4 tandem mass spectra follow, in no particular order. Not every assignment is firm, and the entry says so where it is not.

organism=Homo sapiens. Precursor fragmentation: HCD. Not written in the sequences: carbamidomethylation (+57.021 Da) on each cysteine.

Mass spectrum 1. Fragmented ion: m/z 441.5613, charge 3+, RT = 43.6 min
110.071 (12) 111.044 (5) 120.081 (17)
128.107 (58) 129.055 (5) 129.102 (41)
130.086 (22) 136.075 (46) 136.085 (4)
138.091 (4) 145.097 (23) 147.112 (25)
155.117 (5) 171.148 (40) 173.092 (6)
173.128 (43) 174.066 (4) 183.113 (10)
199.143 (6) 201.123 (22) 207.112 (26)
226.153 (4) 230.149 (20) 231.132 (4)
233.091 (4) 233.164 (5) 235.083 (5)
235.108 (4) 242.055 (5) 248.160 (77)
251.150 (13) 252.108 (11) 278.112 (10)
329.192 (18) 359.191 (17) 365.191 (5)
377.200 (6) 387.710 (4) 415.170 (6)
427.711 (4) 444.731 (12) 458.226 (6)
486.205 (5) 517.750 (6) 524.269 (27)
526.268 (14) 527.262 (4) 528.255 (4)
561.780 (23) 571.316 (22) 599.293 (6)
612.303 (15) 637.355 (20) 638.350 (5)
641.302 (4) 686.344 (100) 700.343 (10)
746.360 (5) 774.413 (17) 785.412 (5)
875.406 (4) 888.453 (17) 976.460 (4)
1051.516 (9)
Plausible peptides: {"VTAYNHLFETK": "99%"}
Monoisotopic mass: 1321.6667 Da; Cleavages seen: 10 of 10; Protein's organism: Homo sapiens; Precursor neutral mass: 1321.662 Da
Peak annotations: [(110.071, "immonium H"), (120.081, "immonium F"), (129.102, "y1-H2O+"), (130.086, "y1-NH3+"), (136.075, "immonium Y"), (145.097, "int TA-CO"), (147.112, "y1+"), (173.092, "int TA"), (173.128, "a2+"), (183.113, "b2-H2O+"), (201.123, "b2+"), (207.112, "int AY-CO"), (230.149, "y2-H2O+"), (231.132, "y2-NH3+"), (235.108, "int AY"), (248.160, "y2+"), (251.150, "int HL"), (252.108, "int NH"), (278.112, "int YN"), (359.191, "y3-H2O+"), (365.191, "int NHL"), (377.200, "y3+"), (387.710, "y6++"), (415.170, "int YNH"), (444.731, "y7++"), (486.205, "int AYNH"), (517.750, "y8-NH3++"), (524.269, "y4+"), (527.262, "int HLFE"), (528.255, "int YNHL"), (561.780, "y9++"), (612.303, "y10++"), (637.355, "y5+"), (774.413, "y6+"), (888.453, "y7+"), (1051.516, "y8+")]

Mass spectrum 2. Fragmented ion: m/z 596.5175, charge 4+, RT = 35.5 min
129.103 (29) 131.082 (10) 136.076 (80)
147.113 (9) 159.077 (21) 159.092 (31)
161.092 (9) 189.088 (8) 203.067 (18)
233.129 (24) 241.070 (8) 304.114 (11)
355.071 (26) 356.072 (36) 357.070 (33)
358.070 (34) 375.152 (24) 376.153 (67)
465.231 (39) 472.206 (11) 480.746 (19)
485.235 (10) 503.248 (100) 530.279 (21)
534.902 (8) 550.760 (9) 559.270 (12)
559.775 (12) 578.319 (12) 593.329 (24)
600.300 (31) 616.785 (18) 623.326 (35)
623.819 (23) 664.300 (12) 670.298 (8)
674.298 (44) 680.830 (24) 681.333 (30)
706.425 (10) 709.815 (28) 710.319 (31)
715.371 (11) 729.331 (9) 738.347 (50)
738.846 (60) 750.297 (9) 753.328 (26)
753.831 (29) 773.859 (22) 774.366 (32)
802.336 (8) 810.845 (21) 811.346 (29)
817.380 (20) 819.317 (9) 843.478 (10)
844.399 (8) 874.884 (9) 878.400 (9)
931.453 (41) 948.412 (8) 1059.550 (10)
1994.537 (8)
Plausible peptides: {"KTSDAPYDSADDWSEHISSSGK": "75%", "TSDAPYDSADDWSEHISSSGKK": "25%"}
Precursor neutral mass: 2382.041 Da
Peak annotations for the leading candidate: [(129.103, "y1-H2O+"), (136.076, "immonium Y"), (147.113, "y1+"), (159.092, "b3++"), (304.114, "int TSD"), (375.152, "int TSDA"), (376.153, "int PYD"), (465.231, "y5+"), (485.235, "b5-H2O+"), (503.248, "b5+"), (550.760, "y10-NH3++"), (559.270, "y10++"), (559.775, "y10++ iso1"), (578.319, "y6+"), (600.300, "b6+"), (616.785, "y11++"), (674.298, "y12++"), (709.815, "y13++"), (710.319, "y13++ iso1"), (715.371, "y7+"), (753.328, "y14++"), (753.831, "y14++ iso1"), (802.336, "y15-NH3++"), (810.845, "y15++"), (811.346, "y15++ iso1"), (878.400, "b8+"), (931.453, "y9+"), (948.412, "b9-NH3+")]

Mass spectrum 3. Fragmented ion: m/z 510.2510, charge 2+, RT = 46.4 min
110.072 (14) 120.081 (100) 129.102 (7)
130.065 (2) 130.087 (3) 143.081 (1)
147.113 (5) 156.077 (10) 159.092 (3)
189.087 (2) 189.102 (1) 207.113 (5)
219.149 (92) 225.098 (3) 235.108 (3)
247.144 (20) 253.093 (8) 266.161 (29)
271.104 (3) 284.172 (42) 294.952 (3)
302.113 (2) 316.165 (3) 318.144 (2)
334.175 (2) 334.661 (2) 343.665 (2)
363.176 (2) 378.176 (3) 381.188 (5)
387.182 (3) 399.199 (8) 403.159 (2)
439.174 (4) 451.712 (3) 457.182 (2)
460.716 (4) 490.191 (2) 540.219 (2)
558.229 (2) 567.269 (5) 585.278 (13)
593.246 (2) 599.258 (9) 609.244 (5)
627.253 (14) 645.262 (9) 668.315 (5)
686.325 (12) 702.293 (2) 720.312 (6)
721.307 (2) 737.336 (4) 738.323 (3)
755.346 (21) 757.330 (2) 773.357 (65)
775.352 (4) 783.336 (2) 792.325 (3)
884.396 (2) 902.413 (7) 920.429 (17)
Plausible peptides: {"VFSTWDHK": "99%"}
Monoisotopic mass: 1018.4872 Da; Cleavages seen: 7 of 7; Protein's organism: Homo sapiens; Precursor neutral mass: 1018.487 Da
Peak annotations: [(110.072, "immonium H"), (120.081, "immonium F"), (129.102, "y1-H2O+"), (130.087, "y1-NH3+"), (147.113, "y1+"), (159.092, "immonium W"), (189.087, "int ST"), (207.113, "int FS-CO"), (219.149, "a2+"), (225.098, "int DH-CO"), (235.108, "int FS"), (247.144, "b2+"), (253.093, "int DH"), (266.161, "y2-H2O+"), (284.172, "y2+"), (302.113, "int WD"), (316.165, "b3-H2O+"), (334.175, "b3+"), (334.661, "y5-H2O++"), (343.665, "y5++"), (378.176, "y6-H2O++"), (381.188, "y3-H2O+"), (387.182, "y6++"), (399.199, "y3+"), (403.159, "int TWD"), (439.174, "int WDH"), (451.712, "y7-H2O++"), (460.716, "y7++"), (490.191, "int STWD"), (540.219, "int TWDH"), (567.269, "y4-H2O+"), (585.278, "y4+"), (668.315, "y5-H2O+"), (686.325, "y5+"), (755.346, "y6-H2O+"), (773.357, "y6+"), (902.413, "y7-H2O+"), (920.429, "y7+")]

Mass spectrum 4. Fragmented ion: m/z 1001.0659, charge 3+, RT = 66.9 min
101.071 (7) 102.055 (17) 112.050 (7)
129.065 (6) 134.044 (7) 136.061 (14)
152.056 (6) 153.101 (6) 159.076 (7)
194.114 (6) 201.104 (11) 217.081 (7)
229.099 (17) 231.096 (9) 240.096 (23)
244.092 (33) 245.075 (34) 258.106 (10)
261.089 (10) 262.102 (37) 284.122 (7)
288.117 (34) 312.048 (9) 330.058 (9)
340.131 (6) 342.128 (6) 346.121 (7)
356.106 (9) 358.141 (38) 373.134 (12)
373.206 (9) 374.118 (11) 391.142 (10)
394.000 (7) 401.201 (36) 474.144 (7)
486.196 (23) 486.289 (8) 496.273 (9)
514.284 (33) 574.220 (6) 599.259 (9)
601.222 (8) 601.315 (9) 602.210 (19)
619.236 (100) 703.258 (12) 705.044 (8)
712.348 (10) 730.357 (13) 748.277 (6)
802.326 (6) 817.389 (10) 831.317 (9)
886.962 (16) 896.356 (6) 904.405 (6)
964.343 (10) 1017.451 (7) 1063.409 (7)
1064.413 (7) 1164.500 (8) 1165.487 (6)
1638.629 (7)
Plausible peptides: {"TGEILSESSMENDDEATEVTDEPMEQD": "99%"}
Monoisotopic mass: 3000.1860 Da; Cleavages seen: 15 of 26; Protein's organism: Homo sapiens; Precursor neutral mass: 3000.176 Da
Peak annotations: [(101.071, "immonium Q"), (102.055, "immonium E"), (134.044, "y1+"), (159.076, "b2+"), (201.104, "int PM-CO"), (217.081, "int SE"), (229.099, "int PM"), (231.096, "int TE"), (240.096, "int EQ-H2O"), (244.092, "y2-H2O+"), (245.075, "y2-NH3+"), (258.106, "int EQ"), (261.089, "int ME"), (262.102, "y2+"), (288.117, "b3+"), (340.131, "int EPM-H2O"), (342.128, "int DEP"), (346.121, "int TDE"), (358.141, "int EPM"), (373.134, "y3-H2O+"), (373.206, "a4+"), (374.118, "y3-NH3+"), (391.142, "y3+"), (401.201, "b4+"), (474.144, "int ENDD"), (486.196, "int PMEQ"), (486.289, "a5+"), (496.273, "b5-H2O+"), (514.284, "b5+"), (601.222, "y5-H2O+"), (601.315, "b6+"), (602.210, "y5-NH3+"), (619.236, "y5+"), (712.348, "b7-H2O+"), (730.357, "b7+"), (748.277, "y6+"), (817.389, "b8+"), (964.343, "y8+"), (1017.451, "b10-H2O+"), (1063.409, "y9+"), (1064.413, "y9+ iso1"), (1164.500, "b11+")]